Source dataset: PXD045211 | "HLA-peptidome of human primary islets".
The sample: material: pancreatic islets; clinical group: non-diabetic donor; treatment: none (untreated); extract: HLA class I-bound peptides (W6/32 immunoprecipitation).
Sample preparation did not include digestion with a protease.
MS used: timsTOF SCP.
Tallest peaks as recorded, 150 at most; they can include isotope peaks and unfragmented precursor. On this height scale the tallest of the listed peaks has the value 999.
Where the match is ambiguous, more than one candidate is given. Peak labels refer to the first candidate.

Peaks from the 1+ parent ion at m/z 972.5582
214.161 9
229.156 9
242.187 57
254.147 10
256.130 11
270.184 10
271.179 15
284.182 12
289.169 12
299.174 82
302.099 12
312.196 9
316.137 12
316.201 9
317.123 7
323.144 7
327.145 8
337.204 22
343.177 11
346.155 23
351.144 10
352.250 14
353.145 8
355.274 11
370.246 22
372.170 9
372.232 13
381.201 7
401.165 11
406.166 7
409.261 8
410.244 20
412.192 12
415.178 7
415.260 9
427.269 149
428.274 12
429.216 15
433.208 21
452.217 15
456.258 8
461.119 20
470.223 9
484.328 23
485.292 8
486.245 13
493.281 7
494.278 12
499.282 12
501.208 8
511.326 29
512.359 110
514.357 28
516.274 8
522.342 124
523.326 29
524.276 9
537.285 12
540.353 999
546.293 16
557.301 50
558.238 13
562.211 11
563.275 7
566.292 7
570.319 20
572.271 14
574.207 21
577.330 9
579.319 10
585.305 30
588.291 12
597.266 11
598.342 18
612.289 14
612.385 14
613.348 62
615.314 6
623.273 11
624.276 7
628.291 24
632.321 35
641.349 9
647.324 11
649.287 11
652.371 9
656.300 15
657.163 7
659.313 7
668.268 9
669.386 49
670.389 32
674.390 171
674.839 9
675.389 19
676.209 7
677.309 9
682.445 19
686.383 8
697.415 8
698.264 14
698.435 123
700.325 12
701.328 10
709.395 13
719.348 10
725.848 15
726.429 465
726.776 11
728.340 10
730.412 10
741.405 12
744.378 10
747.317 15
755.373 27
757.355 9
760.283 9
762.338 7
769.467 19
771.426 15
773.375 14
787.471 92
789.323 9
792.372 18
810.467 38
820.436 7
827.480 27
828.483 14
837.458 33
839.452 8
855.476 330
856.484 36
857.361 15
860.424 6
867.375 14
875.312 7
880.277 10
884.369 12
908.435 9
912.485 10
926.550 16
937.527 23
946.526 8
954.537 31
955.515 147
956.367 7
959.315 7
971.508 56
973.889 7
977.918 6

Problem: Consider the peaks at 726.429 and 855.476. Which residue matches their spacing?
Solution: The residue mass of glutamate (E) is 129.043, which matches the gap of 129.047.

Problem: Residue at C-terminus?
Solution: Valine, i.e. V.

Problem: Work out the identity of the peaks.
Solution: int. IK at 242.187, a3 at 271.179, b3 at 299.174, int. IKI at 355.274, int. QIK at 370.246, b4-18 at 409.261, b4-17 at 410.244, b4 at 427.269, int. KIW at 428.274, int. IWE at 429.216, y3 at 433.208, a5 at 512.359, b5-18 at 522.342, b5-17 at 523.326, b5 at 540.353, y4 at 546.293, y5 at 674.390, y5 iso1 at 675.389, a6 at 698.435, b6-17 at 709.395, b6 at 726.429, y6-18 at 769.467, y6 at 787.471, a7 at 827.480, a7 iso1 at 828.483, b7-18 at 837.458, b7 at 855.476, b7 iso1 at 856.484, precursor-18 at 954.537, precursor-17 at 955.515

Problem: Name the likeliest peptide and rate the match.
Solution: GQIKIWEV (strong, 90%); NALKIWDL (very weak, 10%)

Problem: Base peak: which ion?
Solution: mz=540.353; ion=b5; description=the first 5 residues (GQIKI), charge 1+

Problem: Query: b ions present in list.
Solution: b3, b4, b5, b6 and b7.

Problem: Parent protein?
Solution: WD repeat and SOCS box-containing protein 2 (WSB2, Q9NYS7), residues 133 to 140.